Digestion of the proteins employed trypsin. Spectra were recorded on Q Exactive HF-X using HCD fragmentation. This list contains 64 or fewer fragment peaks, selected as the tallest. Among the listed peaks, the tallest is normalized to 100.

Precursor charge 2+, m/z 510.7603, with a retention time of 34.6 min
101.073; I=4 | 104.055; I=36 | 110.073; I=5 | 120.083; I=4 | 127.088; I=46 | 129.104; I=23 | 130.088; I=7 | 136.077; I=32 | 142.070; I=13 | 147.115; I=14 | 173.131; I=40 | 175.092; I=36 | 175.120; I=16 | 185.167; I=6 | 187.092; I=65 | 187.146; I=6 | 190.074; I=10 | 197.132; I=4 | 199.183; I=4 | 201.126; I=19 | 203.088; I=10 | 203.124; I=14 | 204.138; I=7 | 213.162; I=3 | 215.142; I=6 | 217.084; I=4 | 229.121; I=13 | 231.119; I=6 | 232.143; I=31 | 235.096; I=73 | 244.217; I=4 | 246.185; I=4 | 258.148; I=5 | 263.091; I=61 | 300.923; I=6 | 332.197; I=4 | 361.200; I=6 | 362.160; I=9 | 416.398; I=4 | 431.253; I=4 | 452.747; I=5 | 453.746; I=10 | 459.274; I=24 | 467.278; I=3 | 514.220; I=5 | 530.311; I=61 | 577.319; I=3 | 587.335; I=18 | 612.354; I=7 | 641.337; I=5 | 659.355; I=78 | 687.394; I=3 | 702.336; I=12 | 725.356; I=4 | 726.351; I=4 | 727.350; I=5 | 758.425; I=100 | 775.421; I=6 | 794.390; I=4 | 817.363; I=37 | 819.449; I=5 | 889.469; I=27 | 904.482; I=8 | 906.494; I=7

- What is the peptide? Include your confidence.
  MMVEAGQVR
Certainty: 99%

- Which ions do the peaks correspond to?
  immonium Q (101.073) | immonium M (104.055) | y1+ (175.120) | VE-CO internal (201.126) | MV-CO internal (203.124) | VE internal (229.121) | MV internal (231.119) | a2+ (235.096) | b2+ (263.091) | b3+ (362.160) | y4+ (459.274) | y5+ (530.311) | y6+ (659.355) | y7+ (758.425) | y8+ (889.469)

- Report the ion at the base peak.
  The ion y7+ gives the peak at m/z 758.425; it corresponds to the last 7 residues (VEAGQVR), charge 1+.

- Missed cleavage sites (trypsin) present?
  Zero.

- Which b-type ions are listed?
  b2 and b3.